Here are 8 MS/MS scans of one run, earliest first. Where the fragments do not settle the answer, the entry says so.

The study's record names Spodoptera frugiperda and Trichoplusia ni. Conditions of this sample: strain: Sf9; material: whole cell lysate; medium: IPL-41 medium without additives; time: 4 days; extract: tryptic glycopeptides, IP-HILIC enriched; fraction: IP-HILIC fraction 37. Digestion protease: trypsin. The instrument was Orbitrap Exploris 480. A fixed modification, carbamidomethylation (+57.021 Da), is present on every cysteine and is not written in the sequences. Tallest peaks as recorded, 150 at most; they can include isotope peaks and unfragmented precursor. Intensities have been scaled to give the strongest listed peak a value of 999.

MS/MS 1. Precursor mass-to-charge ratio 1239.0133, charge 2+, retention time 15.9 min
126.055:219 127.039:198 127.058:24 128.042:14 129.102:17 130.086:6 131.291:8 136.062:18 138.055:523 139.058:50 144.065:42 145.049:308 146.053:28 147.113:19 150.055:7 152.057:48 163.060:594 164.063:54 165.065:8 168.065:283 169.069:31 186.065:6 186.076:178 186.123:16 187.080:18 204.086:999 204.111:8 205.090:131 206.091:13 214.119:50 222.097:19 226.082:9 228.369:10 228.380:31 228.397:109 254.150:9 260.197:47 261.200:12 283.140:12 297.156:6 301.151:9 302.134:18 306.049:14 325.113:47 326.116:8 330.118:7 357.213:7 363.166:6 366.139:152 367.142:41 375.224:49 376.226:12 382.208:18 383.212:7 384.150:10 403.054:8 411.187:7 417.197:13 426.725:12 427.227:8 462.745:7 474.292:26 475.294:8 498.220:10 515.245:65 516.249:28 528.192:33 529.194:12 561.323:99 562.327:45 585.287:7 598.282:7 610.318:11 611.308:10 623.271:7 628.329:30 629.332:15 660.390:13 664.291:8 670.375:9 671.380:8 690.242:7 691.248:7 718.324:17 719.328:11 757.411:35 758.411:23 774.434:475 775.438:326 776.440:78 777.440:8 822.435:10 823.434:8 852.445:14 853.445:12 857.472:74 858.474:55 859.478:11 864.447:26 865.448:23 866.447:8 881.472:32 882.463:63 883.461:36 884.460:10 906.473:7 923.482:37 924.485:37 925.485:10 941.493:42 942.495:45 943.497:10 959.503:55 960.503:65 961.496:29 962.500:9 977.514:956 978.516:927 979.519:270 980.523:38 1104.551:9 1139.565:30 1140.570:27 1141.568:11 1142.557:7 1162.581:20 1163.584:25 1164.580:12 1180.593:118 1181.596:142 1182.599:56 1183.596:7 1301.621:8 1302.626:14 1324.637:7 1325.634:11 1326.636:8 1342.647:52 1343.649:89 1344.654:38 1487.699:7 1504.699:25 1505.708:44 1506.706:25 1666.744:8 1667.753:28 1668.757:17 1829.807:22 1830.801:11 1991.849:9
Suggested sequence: N[Glycan:HexNAc2Hex8]VSVDIK (confidence 0.90)
Ions assigned: 129.102 = y1-H2O, 138.055 = HexNAc fragment, 139.058 = HexNAc fragment isotope, 144.065 = HexNAc fragment, 147.113 = y1, 168.065 = HexNAc-2H2O, 169.069 = HexNAc-2H2O isotope, 186.076 = HexNAc-H2O, 186.123 = a2, 187.080 = HexNAc-H2O isotope, 204.086 = HexNAc, 205.090 = HexNAc isotope, 206.091 = HexNAc 2nd isotope, 214.119 = b2, 260.197 = y2, 261.200 = y2 isotope, 283.140 = b3-H2O, 302.134 = int(SVD), 357.213 = y3-H2O, 366.139 = HexHexNAc, 367.142 = HexHexNAc isotope, 375.224 = y3, 376.226 = y3 isotope, 382.208 = b4-H2O, 383.212 = b4-H2O isotope, 474.292 = y4, 475.294 = y4 isotope, 515.245 = b5, 516.249 = b5 isotope, 528.192 = Hex2HexNAc, 529.194 = Hex2HexNAc isotope, 561.323 = y5, 562.327 = y5 isotope, 610.318 = b6-H2O, 628.329 = b6, 629.332 = b6 isotope, 660.390 = y6, 774.434 = Y0, 775.438 = Y0 isotope, 776.440 = Y0 2nd isotope, 777.440 = Y0 3rd isotope, 977.514 = Y1, 978.516 = Y1 isotope, 979.519 = Y1 2nd isotope, 980.523 = Y1 3rd isotope, 1180.593 = Y2, 1181.596 = Y2 isotope, 1182.599 = Y2 2nd isotope, 1183.596 = Y2 3rd isotope, 1342.647 = Y3, 1504.699 = Y4, 1505.708 = Y4 isotope, 1506.706 = Y4 2nd isotope

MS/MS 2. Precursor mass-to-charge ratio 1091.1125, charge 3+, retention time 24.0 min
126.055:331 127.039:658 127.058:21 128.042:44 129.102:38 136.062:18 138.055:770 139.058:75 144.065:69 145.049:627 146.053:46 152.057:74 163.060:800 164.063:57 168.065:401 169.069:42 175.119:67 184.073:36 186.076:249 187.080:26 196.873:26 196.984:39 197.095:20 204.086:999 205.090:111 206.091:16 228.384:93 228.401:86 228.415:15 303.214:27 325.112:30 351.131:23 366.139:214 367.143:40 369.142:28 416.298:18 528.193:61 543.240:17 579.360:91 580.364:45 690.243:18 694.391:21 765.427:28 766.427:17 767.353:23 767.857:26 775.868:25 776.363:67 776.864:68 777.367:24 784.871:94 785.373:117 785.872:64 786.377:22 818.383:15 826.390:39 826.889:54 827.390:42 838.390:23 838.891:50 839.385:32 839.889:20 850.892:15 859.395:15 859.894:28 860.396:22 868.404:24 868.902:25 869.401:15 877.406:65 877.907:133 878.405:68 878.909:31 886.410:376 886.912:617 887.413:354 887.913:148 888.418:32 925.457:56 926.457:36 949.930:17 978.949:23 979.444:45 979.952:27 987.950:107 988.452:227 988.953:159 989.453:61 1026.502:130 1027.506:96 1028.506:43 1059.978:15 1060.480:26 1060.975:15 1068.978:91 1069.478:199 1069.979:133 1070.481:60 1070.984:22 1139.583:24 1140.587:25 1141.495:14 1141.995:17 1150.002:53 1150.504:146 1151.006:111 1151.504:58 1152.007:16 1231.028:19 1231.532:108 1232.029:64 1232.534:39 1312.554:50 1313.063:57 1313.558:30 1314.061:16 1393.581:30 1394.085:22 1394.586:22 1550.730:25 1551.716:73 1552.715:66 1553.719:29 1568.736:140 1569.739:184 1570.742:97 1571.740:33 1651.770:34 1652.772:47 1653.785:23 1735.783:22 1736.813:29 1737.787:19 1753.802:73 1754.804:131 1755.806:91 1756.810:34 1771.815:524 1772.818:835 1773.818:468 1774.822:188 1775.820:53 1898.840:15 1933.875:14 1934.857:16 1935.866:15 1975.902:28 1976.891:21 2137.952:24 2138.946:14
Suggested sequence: EGEN[Glycan:HexNAc2Hex8]ITCADYIKR (confidence 0.90)
Ions assigned: 138.055 = HexNAc fragment, 139.058 = HexNAc fragment isotope, 144.065 = HexNAc fragment, 168.065 = HexNAc-2H2O, 169.069 = HexNAc-2H2O isotope, 175.119 = y1, 186.076 = HexNAc-H2O, 187.080 = HexNAc-H2O isotope, 204.086 = HexNAc, 205.090 = HexNAc isotope, 206.091 = HexNAc 2nd isotope, 303.214 = y2, 366.139 = HexHexNAc, 367.143 = HexHexNAc isotope, 416.298 = y3, 528.193 = Hex2HexNAc, 543.240 = b5, 579.360 = y4, 580.364 = y4 isotope, 694.391 = y5, 765.427 = y6, 766.427 = y6 isotope, 784.871 = Y0²⁺, 785.373 = Y0²⁺ isotope, 785.872 = Y0²⁺ 2nd isotope, 786.377 = Y0²⁺ 3rd isotope, 886.410 = Y1²⁺, 886.912 = Y1²⁺ isotope, 887.413 = Y1²⁺ 2nd isotope, 887.913 = Y1²⁺ 3rd isotope, 925.457 = y7, 926.457 = y7 isotope, 987.950 = Y2²⁺, 988.452 = Y2²⁺ isotope, 988.953 = Y2²⁺ 2nd isotope, 989.453 = Y2²⁺ 3rd isotope, 1026.502 = y8, 1027.506 = y8 isotope, 1028.506 = y8 2nd isotope, 1068.978 = Y3²⁺, 1069.478 = Y3²⁺ isotope, 1069.979 = Y3²⁺ 2nd isotope, 1070.481 = Y3²⁺ 3rd isotope, 1139.583 = y9, 1140.587 = y9 isotope, 1150.002 = Y4²⁺, 1231.028 = Y5²⁺, 1568.736 = Y0, 1569.739 = Y0 isotope, 1570.742 = Y0 2nd isotope, 1571.740 = Y0 3rd isotope, 1771.815 = Y1, 1772.818 = Y1 isotope, 1773.818 = Y1 2nd isotope, 1774.822 = Y1 3rd isotope

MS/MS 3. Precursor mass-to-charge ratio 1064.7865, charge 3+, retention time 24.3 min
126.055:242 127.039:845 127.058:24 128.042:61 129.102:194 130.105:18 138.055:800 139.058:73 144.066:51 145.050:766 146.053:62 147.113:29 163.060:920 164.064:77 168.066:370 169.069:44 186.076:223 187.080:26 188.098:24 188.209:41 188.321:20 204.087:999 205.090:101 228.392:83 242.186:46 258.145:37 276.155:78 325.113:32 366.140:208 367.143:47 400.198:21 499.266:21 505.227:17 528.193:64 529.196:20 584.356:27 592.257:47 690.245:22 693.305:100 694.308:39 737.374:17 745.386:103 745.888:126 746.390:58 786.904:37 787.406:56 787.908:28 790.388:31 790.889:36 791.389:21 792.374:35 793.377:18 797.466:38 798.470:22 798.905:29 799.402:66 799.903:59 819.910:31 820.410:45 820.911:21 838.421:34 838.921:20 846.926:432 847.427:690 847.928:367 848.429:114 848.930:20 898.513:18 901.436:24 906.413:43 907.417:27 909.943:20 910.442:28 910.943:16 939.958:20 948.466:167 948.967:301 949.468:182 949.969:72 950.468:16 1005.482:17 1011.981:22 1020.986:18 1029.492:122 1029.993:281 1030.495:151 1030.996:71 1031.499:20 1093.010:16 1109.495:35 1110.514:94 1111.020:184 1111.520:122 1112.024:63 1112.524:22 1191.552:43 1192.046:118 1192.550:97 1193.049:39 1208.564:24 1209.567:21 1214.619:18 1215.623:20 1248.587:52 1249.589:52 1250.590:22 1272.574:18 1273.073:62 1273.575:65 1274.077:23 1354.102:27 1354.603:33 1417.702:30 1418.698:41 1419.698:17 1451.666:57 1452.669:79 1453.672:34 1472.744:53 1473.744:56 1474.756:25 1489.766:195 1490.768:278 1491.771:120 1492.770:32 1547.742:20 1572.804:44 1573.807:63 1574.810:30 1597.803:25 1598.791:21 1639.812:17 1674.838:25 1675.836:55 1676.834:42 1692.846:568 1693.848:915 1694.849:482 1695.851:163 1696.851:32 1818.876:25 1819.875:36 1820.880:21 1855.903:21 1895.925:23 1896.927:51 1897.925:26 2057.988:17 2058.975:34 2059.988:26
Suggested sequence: IKGWVN[Glycan:HexNAc2Hex8]VTSNDEK (confidence 0.90)
Ions assigned: 129.102 = y1-H2O, 130.105 = y1-H2O isotope, 138.055 = HexNAc fragment, 139.058 = HexNAc fragment isotope, 144.066 = HexNAc fragment, 147.113 = y1, 168.066 = HexNAc-2H2O, 169.069 = HexNAc-2H2O isotope, 186.076 = HexNAc-H2O, 187.080 = HexNAc-H2O isotope, 204.087 = HexNAc, 205.090 = HexNAc isotope, 242.186 = b2, 258.145 = y2-H2O, 276.155 = y2, 366.140 = HexHexNAc, 367.143 = HexHexNAc isotope, 400.198 = int(WVN), 499.266 = int(WVNV), 505.227 = y4, 528.193 = Hex2HexNAc, 529.196 = Hex2HexNAc isotope, 584.356 = b5, 592.257 = y5, 693.305 = y6, 694.308 = y6 isotope, 745.386 = Y0²⁺, 745.888 = Y0²⁺ isotope, 746.390 = Y0²⁺ 2nd isotope, 792.374 = y7, 793.377 = y7 isotope, 797.466 = b7, 798.470 = b7 isotope, 846.926 = Y1²⁺, 847.427 = Y1²⁺ isotope, 847.928 = Y1²⁺ 2nd isotope, 848.429 = Y1²⁺ 3rd isotope, 898.513 = b8, 906.413 = y8, 907.417 = y8 isotope, 948.466 = Y2²⁺, 948.967 = Y2²⁺ isotope, 949.468 = Y2²⁺ 2nd isotope, 949.969 = Y2²⁺ 3rd isotope, 1005.482 = y9, 1029.492 = Y3²⁺, 1029.993 = Y3²⁺ isotope, 1030.495 = Y3²⁺ 2nd isotope, 1030.996 = Y3²⁺ 3rd isotope, 1110.514 = Y4²⁺, 1111.020 = Y4²⁺ isotope, 1111.520 = Y4²⁺ 2nd isotope, 1112.024 = Y4²⁺ 3rd isotope, 1214.619 = b11, 1215.623 = b11 isotope, 1248.587 = y11, 1249.589 = y11 isotope, 1250.590 = y11 2nd isotope, 1489.766 = Y0, 1490.768 = Y0 isotope, 1491.771 = Y0 2nd isotope, 1492.770 = Y0 3rd isotope, 1692.846 = Y1, 1693.848 = Y1 isotope, 1694.849 = Y1 2nd isotope, 1695.851 = Y1 3rd isotope, 1895.925 = Y2, 1896.927 = Y2 isotope, 1897.925 = Y2 2nd isotope, 2057.988 = Y3, 2058.975 = Y3 isotope, 2059.988 = Y3 2nd isotope

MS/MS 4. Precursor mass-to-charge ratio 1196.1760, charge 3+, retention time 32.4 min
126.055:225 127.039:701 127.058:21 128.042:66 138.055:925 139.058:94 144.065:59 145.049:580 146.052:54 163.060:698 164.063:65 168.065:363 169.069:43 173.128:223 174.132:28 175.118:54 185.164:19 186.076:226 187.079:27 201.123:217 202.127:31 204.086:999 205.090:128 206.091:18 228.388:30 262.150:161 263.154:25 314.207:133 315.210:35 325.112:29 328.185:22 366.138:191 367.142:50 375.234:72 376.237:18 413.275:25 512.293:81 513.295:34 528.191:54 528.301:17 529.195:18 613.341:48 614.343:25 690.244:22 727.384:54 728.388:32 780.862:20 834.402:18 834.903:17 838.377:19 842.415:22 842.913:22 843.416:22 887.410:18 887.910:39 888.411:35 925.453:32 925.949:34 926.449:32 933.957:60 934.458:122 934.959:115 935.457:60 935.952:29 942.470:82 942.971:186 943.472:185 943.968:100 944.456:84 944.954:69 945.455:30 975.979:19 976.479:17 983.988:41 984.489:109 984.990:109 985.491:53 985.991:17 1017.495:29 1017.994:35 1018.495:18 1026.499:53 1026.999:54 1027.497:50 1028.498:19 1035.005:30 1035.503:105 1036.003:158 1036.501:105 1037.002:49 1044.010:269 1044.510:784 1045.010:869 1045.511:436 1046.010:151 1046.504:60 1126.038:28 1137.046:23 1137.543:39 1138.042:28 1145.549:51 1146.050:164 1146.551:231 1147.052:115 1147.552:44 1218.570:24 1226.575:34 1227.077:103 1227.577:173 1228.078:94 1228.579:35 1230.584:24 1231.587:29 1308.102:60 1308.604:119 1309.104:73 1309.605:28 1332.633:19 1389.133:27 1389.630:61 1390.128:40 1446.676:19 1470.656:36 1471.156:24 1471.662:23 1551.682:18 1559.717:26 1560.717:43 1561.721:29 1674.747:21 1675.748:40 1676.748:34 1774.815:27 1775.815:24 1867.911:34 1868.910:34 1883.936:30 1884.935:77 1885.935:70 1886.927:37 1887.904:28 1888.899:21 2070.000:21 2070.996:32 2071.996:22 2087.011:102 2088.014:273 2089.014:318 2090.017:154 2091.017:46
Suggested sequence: TVIVDNNTWNNTHISR + an N-glycan of composition HexNAc2Hex8 (+1702.581 Da) (site open) (confidence 0.90)
Ions assigned: 138.055 = HexNAc fragment, 139.058 = HexNAc fragment isotope, 144.065 = HexNAc fragment, 168.065 = HexNAc-2H2O, 169.069 = HexNAc-2H2O isotope, 173.128 = a2, 174.132 = a2 isotope, 175.118 = y1, 186.076 = HexNAc-H2O, 187.079 = HexNAc-H2O isotope, 201.123 = b2, 202.127 = b2 isotope, 204.086 = HexNAc, 205.090 = HexNAc isotope, 206.091 = HexNAc 2nd isotope, 262.150 = y2, 263.154 = y2 isotope, 314.207 = b3, 315.210 = b3 isotope, 328.185 = int(IVD), 366.138 = HexHexNAc, 367.142 = HexHexNAc isotope, 375.234 = y3, 376.237 = y3 isotope, 413.275 = b4, 512.293 = y4, 513.295 = y4 isotope, 528.191 = Hex2HexNAc, 528.301 = b5, 529.195 = Hex2HexNAc isotope, 613.341 = y5, 614.343 = y5 isotope, 727.384 = y6, 728.388 = y6 isotope, 842.415 = y14²⁺, 842.913 = y14²⁺ isotope, 843.416 = y14²⁺ 2nd isotope, 942.470 = Y0²⁺, 1044.010 = Y1²⁺, 1145.549 = Y2²⁺, 1226.575 = Y3²⁺, 1883.936 = Y0, 2087.011 = Y1

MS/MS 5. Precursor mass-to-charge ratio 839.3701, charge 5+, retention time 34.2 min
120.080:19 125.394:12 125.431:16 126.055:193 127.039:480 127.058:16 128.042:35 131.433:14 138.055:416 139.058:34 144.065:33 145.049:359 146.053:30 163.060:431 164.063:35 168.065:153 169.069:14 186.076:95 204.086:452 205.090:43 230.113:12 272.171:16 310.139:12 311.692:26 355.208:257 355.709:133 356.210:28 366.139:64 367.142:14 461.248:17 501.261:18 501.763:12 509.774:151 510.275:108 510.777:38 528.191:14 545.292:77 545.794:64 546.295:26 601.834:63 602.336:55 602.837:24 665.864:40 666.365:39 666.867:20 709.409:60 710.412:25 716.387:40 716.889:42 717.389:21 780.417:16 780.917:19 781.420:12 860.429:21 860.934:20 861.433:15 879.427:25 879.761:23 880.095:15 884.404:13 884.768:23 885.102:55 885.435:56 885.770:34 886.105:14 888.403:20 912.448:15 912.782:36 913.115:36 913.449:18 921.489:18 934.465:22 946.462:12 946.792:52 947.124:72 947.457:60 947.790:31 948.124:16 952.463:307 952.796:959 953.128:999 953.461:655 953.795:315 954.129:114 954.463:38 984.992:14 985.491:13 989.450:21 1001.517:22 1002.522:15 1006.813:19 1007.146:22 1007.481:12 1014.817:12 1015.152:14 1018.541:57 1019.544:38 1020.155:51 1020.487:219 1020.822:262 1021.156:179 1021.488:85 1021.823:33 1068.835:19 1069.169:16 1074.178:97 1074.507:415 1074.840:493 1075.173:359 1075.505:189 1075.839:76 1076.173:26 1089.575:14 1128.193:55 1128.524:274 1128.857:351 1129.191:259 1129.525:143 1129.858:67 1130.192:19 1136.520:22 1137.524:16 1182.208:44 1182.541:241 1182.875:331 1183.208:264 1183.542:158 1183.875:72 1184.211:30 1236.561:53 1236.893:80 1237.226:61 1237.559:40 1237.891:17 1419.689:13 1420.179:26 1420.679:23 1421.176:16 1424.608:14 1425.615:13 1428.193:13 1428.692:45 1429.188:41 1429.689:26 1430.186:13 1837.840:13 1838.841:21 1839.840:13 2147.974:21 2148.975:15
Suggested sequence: RGEEN[Glycan:HexNAc2Hex7]VTFCQTQLAPPDSPPRPR (confidence 0.90)
Ions assigned: 120.080 = Imm-F, 138.055 = HexNAc fragment, 139.058 = HexNAc fragment isotope, 144.065 = HexNAc fragment, 168.065 = HexNAc-2H2O, 169.069 = HexNAc-2H2O isotope, 186.076 = HexNAc-H2O, 204.086 = HexNAc, 205.090 = HexNAc isotope, 230.113 = int(QT), 272.171 = y2, 310.139 = int(PPD), 311.692 = y5²⁺, 355.208 = y6²⁺, 355.709 = y6²⁺ isotope, 356.210 = y6²⁺ 2nd isotope, 366.139 = HexHexNAc, 367.142 = HexHexNAc isotope, 461.248 = y8²⁺, 501.261 = y9-NH3²⁺, 501.763 = y9-NH3²⁺ isotope, 509.774 = y9²⁺, 510.275 = y9²⁺ isotope, 510.777 = y9²⁺ 2nd isotope, 528.191 = Hex2HexNAc, 545.292 = y10²⁺, 545.794 = y10²⁺ isotope, 546.295 = y10²⁺ 2nd isotope, 601.834 = y11²⁺, 602.336 = y11²⁺ isotope, 602.837 = y11²⁺ 2nd isotope, 665.864 = y12²⁺, 666.365 = y12²⁺ isotope, 666.867 = y12²⁺ 2nd isotope, 709.409 = y6, 710.412 = y6 isotope, 716.387 = y13²⁺, 716.889 = y13²⁺ isotope, 717.389 = y13²⁺ 2nd isotope, 780.417 = y14²⁺, 780.917 = y14²⁺ isotope, 781.420 = y14²⁺ 2nd isotope, 860.429 = y15²⁺, 860.934 = y15²⁺ isotope, 861.433 = y15²⁺ 2nd isotope, 884.768 = Y0³⁺, 885.102 = Y0³⁺ isotope, 885.435 = Y0³⁺ 2nd isotope, 885.770 = Y0³⁺ 3rd isotope, 921.489 = y8, 952.463 = Y1³⁺, 952.796 = Y1³⁺ isotope, 953.128 = Y1³⁺ 2nd isotope, 953.461 = Y1³⁺ 3rd isotope, 1001.517 = y9-NH3, 1002.522 = y9-NH3 isotope, 1018.541 = y9, 1019.544 = y9 isotope, 1020.155 = Y2³⁺, 1074.178 = Y3³⁺, 1089.575 = y10, 1128.193 = Y4³⁺, 1182.208 = Y5³⁺, 1428.193 = Y1²⁺

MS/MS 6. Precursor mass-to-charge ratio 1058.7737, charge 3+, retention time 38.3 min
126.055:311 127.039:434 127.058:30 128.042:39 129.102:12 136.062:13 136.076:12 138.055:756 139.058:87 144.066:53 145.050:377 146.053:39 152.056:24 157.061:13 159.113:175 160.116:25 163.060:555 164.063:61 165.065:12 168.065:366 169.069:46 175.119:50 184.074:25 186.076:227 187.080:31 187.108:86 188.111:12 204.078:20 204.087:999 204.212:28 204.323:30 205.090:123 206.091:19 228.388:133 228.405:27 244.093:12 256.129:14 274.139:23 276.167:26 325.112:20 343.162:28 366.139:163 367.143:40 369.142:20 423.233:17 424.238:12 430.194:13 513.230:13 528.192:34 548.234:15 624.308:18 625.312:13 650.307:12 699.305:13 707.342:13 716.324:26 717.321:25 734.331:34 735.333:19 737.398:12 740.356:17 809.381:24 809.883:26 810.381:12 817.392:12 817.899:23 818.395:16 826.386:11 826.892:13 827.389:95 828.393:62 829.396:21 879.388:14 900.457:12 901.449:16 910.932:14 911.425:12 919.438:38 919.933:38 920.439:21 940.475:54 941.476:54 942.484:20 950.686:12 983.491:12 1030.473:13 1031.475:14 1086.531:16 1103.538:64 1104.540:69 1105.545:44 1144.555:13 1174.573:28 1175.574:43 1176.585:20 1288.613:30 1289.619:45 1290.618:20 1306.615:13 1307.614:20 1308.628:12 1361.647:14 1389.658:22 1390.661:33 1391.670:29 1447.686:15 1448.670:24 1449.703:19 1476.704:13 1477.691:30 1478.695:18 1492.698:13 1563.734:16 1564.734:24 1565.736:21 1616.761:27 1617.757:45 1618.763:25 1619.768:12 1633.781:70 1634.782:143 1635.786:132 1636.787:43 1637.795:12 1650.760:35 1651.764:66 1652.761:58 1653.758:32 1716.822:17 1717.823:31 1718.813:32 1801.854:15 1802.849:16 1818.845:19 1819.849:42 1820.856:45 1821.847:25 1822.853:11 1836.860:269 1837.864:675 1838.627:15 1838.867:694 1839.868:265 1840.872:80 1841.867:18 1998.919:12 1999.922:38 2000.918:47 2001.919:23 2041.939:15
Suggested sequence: SVSSSTNAYISN[Glycan:HexNAc2Hex7]FTR (confidence 0.90)
Ions assigned: 136.076 = Imm-Y, 138.055 = HexNAc fragment, 139.058 = HexNAc fragment isotope, 144.066 = HexNAc fragment, 159.113 = a2, 160.116 = a2 isotope, 168.065 = HexNAc-2H2O, 169.069 = HexNAc-2H2O isotope, 175.119 = y1, 186.076 = HexNAc-H2O, 187.080 = HexNAc-H2O isotope, 187.108 = b2, 188.111 = b2 isotope, 204.087 = HexNAc, 205.090 = HexNAc isotope, 206.091 = HexNAc 2nd isotope, 256.129 = b3-H2O, 274.139 = b3, 276.167 = y2, 343.162 = b4-H2O, 366.139 = HexHexNAc, 367.143 = HexHexNAc isotope, 423.233 = y3, 430.194 = b5-H2O, 528.192 = Hex2HexNAc, 624.308 = y5, 625.312 = y5 isotope, 716.324 = b8-H2O, 734.331 = b8, 735.333 = b8 isotope, 737.398 = y6, 817.392 = Y0²⁺, 817.899 = Y0²⁺ isotope, 818.395 = Y0²⁺ 2nd isotope, 879.388 = b9-H2O, 900.457 = y7, 1447.686 = y13, 1633.781 = Y0, 1836.860 = Y1

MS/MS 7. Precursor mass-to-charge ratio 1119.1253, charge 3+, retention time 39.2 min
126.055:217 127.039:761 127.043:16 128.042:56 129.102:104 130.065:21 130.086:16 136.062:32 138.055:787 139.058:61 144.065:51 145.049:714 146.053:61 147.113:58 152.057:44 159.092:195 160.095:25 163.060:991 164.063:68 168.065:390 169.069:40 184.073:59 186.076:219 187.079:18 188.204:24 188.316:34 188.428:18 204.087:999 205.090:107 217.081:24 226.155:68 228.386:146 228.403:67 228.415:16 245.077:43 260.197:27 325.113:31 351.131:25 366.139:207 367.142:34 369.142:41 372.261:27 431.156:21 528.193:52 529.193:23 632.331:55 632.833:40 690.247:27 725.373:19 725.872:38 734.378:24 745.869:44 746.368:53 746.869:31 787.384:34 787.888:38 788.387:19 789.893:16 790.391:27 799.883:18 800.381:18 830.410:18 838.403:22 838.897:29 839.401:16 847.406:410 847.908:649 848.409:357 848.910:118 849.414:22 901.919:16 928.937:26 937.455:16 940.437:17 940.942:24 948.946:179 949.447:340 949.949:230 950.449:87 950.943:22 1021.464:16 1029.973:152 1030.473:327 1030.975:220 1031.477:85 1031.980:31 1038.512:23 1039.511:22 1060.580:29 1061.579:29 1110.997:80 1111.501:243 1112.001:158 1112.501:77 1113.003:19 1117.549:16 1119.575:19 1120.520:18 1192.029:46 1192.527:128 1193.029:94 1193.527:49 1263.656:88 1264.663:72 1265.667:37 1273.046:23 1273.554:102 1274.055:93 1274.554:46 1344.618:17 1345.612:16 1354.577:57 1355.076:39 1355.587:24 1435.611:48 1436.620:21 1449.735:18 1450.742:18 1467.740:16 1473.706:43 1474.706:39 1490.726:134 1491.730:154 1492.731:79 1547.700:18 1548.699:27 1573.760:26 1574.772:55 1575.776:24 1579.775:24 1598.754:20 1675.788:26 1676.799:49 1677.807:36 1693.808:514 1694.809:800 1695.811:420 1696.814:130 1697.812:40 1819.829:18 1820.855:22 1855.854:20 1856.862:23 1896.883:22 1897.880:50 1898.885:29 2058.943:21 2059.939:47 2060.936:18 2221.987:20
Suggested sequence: DEWPKTN[Glycan:HexNAc2Hex9]SSWLK (confidence 0.90)
Ions assigned: 129.102 = y1-H2O, 130.086 = y1-NH3, 138.055 = HexNAc fragment, 139.058 = HexNAc fragment isotope, 144.065 = HexNAc fragment, 147.113 = y1, 159.092 = Imm-W, 160.095 = Imm-W isotope, 168.065 = HexNAc-2H2O, 169.069 = HexNAc-2H2O isotope, 186.076 = HexNAc-H2O, 187.079 = HexNAc-H2O isotope, 204.087 = HexNAc, 205.090 = HexNAc isotope, 217.081 = a2, 245.077 = b2, 260.197 = y2, 366.139 = HexHexNAc, 367.142 = HexHexNAc isotope, 431.156 = b3, 528.193 = Hex2HexNAc, 529.193 = Hex2HexNAc isotope, 734.378 = y6, 745.869 = Y0²⁺, 746.368 = Y0²⁺ isotope, 746.869 = Y0²⁺ 2nd isotope, 847.406 = Y1²⁺, 847.908 = Y1²⁺ isotope, 848.409 = Y1²⁺ 2nd isotope, 848.910 = Y1²⁺ 3rd isotope, 948.946 = Y2²⁺, 949.447 = Y2²⁺ isotope, 949.949 = Y2²⁺ 2nd isotope, 950.449 = Y2²⁺ 3rd isotope, 1029.973 = Y3²⁺, 1030.473 = Y3²⁺ isotope, 1030.975 = Y3²⁺ 2nd isotope, 1031.477 = Y3²⁺ 3rd isotope, 1060.580 = y9, 1061.579 = y9 isotope, 1110.997 = Y4²⁺, 1192.029 = Y5²⁺, 1344.618 = b11, 1345.612 = b11 isotope, 1490.726 = Y0, 1491.730 = Y0 isotope, 1492.731 = Y0 2nd isotope, 1693.808 = Y1, 1694.809 = Y1 isotope, 1695.811 = Y1 2nd isotope, 1696.814 = Y1 3rd isotope, 1896.883 = Y2, 2058.943 = Y3, 2059.939 = Y3 isotope, 2060.936 = Y3 2nd isotope

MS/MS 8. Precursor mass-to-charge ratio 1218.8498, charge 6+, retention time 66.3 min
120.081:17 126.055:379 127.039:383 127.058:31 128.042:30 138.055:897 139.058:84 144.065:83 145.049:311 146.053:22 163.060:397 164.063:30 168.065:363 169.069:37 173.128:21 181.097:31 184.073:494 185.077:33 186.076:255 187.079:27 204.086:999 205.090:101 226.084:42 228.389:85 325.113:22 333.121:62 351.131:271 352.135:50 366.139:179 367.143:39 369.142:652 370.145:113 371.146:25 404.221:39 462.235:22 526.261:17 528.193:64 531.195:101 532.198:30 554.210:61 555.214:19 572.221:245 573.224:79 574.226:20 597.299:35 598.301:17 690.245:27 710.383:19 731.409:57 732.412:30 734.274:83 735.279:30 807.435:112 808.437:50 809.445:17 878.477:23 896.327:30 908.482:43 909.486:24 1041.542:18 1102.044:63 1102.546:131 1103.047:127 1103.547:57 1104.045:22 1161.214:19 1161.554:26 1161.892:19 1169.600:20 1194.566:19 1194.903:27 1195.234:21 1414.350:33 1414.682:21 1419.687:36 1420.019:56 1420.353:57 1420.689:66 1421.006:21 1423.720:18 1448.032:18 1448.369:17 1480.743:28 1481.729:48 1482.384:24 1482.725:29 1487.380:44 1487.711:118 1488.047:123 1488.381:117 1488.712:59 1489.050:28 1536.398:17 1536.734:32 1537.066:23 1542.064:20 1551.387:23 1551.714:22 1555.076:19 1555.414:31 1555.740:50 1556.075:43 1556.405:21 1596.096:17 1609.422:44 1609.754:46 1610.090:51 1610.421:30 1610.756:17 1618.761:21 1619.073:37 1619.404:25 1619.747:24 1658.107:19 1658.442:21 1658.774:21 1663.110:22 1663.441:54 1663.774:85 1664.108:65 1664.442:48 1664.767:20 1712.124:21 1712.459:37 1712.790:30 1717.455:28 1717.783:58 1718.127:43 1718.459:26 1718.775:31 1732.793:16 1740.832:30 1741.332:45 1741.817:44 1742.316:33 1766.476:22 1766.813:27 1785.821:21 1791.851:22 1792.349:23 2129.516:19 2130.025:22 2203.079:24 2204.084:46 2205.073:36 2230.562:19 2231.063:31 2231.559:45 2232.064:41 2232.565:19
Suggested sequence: no reliable match